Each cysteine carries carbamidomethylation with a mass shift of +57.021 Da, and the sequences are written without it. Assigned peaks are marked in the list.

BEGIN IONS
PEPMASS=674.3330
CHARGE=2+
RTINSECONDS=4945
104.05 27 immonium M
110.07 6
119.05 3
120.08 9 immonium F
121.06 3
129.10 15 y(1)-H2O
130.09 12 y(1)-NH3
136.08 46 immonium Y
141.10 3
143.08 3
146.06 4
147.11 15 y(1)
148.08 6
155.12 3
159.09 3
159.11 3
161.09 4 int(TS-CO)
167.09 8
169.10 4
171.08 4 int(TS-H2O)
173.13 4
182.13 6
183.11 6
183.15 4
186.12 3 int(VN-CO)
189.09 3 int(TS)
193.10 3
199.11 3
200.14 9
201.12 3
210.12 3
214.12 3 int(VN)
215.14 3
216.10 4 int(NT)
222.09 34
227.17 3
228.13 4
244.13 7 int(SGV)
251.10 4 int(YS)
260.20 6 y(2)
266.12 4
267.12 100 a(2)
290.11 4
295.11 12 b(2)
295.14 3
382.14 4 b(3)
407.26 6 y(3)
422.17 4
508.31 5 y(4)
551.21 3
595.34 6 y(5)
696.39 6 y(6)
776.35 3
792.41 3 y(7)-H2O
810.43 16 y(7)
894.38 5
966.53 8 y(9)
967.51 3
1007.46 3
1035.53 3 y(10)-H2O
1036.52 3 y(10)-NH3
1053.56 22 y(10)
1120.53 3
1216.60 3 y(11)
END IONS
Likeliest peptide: MYSGVNTSTFLK
Estimated probability: 99%
Formula: C60H94N14O19S
Precursor mass error: -1.9 ppm
Cleavages seen: 10 of 11
Source protein: Histidine biosynthesis trifunctional protein (DASC09_061790, A0AAV5QXK7)
Residues: 786-797
Stretches of unproven order: G4-V5

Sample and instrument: The biological source of the sample is Saccharomycopsis capsularis. Experimental condition: strain: CBS5638; material: cells; time: 3 days (vegetative growth); medium: YPD agar. Digestion protease: trypsin. Fragmentation: HCD; instrument: Q Exactive.